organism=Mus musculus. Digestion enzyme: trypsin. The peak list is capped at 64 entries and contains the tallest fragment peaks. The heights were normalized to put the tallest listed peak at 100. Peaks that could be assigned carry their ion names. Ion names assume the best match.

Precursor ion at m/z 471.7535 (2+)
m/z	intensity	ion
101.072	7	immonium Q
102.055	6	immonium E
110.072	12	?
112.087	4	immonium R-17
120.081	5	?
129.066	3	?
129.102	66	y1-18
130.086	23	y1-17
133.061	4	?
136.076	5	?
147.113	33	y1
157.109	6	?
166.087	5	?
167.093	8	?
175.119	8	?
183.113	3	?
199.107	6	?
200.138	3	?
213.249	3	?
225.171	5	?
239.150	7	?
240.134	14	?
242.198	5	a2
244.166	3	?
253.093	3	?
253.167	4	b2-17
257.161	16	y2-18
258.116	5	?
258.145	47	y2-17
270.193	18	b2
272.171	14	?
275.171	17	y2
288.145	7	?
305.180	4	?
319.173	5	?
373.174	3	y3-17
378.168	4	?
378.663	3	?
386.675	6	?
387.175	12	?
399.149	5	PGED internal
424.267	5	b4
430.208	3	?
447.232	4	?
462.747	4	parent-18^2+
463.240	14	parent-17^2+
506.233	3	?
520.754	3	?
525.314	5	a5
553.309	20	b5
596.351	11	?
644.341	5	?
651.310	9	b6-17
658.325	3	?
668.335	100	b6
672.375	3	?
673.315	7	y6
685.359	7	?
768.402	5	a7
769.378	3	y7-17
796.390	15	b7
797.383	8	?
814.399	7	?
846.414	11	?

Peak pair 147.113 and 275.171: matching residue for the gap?
The difference is 128.058, which corresponds to glutamine (Q), residue mass 128.059.

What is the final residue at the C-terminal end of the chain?
The residue is lysine (K).

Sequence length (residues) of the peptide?
The peptide has 8 residues.

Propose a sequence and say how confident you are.
1) RLPGEDQK | 99%

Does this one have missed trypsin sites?
1, after R1.

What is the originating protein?
Peroxisome biogenesis factor 10 (Pex10, B1AUE5), residues 203 to 210.

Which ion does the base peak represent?
For m/z 668.335, the assignment is b6: the first 6 residues (RLPGED), charge 1+.